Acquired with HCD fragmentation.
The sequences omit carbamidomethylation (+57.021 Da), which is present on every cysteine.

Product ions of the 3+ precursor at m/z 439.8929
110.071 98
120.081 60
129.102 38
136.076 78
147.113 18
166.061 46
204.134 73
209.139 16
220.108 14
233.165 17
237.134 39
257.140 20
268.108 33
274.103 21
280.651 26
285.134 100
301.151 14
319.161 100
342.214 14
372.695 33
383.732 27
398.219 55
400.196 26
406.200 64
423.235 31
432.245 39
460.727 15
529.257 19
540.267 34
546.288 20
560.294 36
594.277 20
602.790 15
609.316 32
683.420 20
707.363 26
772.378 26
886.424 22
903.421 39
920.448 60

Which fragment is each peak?
147.11 is y1 +K, 204.13 is y2 +G, 319.16 is y3 +N[+0.9840], 432.25 is y4 +I, 546.29 is y5 +N, 920.45 is y8 +PNY, 460.73 is y8^2, 529.26 is y9^2 +H, 602.79 is y10^2 +F, 398.22 is b3 +LFH, 609.32 is b5 +PN, 772.38 is b6 +Y, 886.42 is b7 +N, 129.10 is y1-H2O, 301.15 is y3-H2O, 903.42 is y8-NH3, 594.28 is y10-NH3^2, 233.17 is a2, 257.14 is int. FH-CO, 285.13 is int. FH, 110.07 is H immonium, 120.08 is F immonium, 136.08 is Y immonium

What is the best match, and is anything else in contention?
LFHPNYNIN[+0.9840]GK
Confidence: 99%
Other possibilities: nothing close

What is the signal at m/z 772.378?
m/z 772.378 corresponds to b6, i.e. the first 6 residues (LFHPNY), charge 1+.

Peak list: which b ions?
b3, b5, b6 and b7.

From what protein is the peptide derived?
Complement factor B (CFB, P00751), residues 554 to 564.

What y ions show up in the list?
y1, y2, y3, y4, y5, y8, y9 and y10.